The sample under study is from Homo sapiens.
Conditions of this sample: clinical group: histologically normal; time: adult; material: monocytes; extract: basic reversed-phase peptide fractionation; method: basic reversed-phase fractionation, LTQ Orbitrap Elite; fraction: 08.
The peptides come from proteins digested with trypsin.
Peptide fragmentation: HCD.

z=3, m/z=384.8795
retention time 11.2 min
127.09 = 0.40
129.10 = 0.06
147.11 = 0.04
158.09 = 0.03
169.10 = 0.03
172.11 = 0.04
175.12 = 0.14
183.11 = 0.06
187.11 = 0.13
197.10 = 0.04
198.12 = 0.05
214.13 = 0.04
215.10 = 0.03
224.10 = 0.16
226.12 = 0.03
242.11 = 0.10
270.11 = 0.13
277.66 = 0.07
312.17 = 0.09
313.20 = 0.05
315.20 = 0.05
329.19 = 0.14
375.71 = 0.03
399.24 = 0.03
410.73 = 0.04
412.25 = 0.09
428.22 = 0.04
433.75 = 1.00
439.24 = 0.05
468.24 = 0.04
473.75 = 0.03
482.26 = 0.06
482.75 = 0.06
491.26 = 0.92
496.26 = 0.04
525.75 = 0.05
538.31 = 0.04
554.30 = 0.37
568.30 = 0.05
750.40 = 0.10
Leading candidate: (+43.01)-KDVGRPQPGR, probability 0.99
Modifications: carbamylation on the N-terminus
Molecular formula: C47H81N19O15
Monoisotopic mass: 1151.6160 Da
Error: +0.6 ppm
Intensity explained: 72%
Cleavages seen: 5 of 9
Protein match: Transgelin-2 (TAGLN2, P37802)
Residues: 40-49
Measured neutral mass: 1151.617 Da
Order not shown by the fragments: V3-R5, P6-Q7, P8-G9
Labelled peaks:
y1-17: 158.09
b1: 172.11
y1: 175.12
internal DV-28: 187.11
internal PQ-28: 198.12
y2-18: 214.13
internal DV: 215.10
internal PQ: 226.12
b2-17: 270.11
y5^2: 277.66
y3-17: 312.17
internal VGR: 313.20
y3: 329.19
internal DVGR: 428.22
y8^2: 433.75
y4-18: 439.24
y9-18^2: 482.26
y9-17^2: 482.75
y9^2: 491.26
y5: 554.30
y7-17: 750.40